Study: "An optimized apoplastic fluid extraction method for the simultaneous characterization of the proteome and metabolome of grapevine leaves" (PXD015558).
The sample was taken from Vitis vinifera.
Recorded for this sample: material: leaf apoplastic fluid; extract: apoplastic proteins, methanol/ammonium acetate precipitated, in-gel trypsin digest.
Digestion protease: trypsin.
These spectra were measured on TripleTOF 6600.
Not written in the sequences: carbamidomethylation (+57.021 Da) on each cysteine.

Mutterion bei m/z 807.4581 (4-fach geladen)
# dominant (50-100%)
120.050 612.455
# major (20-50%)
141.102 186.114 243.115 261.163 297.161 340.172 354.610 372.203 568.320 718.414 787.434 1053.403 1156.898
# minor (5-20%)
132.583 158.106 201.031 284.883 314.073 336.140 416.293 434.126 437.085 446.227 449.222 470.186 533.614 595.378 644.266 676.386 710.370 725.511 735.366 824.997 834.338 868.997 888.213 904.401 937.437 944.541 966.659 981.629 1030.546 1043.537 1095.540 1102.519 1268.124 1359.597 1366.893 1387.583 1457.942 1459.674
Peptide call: IFMGLPASSAAAGSGFIPANVLTSQILPVIKR
Confidence: about even
Neutral mass: 3225.803 Da
Peaks accounted for: 261.163 b2, 449.222 b4, 725.511 y6, 966.659 y8, 1366.893 y12